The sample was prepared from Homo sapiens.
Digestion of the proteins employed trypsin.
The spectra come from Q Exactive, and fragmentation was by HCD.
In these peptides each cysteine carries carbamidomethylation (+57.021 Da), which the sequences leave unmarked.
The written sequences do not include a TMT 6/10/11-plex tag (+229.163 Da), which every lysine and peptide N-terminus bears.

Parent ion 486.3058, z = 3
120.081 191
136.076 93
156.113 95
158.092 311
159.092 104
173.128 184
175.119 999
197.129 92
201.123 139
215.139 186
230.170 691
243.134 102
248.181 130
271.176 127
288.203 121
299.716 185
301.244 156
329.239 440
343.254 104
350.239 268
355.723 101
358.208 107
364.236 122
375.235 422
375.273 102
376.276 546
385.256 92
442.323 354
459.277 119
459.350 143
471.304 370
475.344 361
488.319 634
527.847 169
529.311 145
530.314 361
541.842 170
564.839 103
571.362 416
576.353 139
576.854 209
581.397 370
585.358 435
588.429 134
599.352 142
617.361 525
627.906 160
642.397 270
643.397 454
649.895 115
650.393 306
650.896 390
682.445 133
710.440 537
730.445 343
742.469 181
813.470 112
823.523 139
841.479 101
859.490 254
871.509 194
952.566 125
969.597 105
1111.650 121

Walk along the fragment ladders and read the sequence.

A precursor at m/z 486.3058 with charge 3+ means a neutral mass of 1455.896 Da.

y ladder, starting at 19.018 for water plus a proton, read from the C-terminus:
y1 175.119: +156.101 = R
y2 288.203: +113.084 = L/I
y3 375.235: +87.032 = S
y4 488.319: +113.084 = L/I
y5 617.361: +129.042 = E
y6 730.445: +113.084 = L/I
y7 859.490: +129.045 = E
Spacing between the final y ion and MH+: 597.41 = unidentified residues

b-ion ladder, read starting at the N-terminus, from a single proton (1.007):
b1 329.239: +328.232 = V with the terminal +229.16
b2 442.323: +113.084 = L/I
b? 969.597: +527.274 = unidentified residues

The complement of y 859.490 lies 156.10 from b 442.323: R

The peptide comes out as VLRELEISLR, calculated mass 1455.898 Da. Note that the steps do not separate L from I.

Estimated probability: 0.99
Annotated peaks: 158.092 is y1-NH3; 173.128 is int. IS-CO; 175.119 is y1; 201.123 is int. IS; 215.139 is int. EL-CO; 230.170 is tag ion; 243.134 is int. EL; 271.176 is y2-NH3; 288.203 is y2; 299.716 is b3^2; 301.244 is a1; 329.239 is b1; 355.723 is b4-NH3^2; 358.208 is y3-NH3; 364.236 is b4^2; 375.235 is y3; 442.323 is b2; 488.319 is y4; 541.842 is b7^2; 564.839 is y9^2; 576.353 is b8-H2O^2; 581.397 is b3-NH3; 585.358 is b8^2; 599.352 is y5-H2O; 617.361 is y5; 710.440 is b4-NH3; 730.445 is y6; 823.523 is b5-NH3; 841.479 is y7-H2O; 859.490 is y7; 952.566 is b6-NH3; 969.597 is b6; 1111.650 is y9-NH3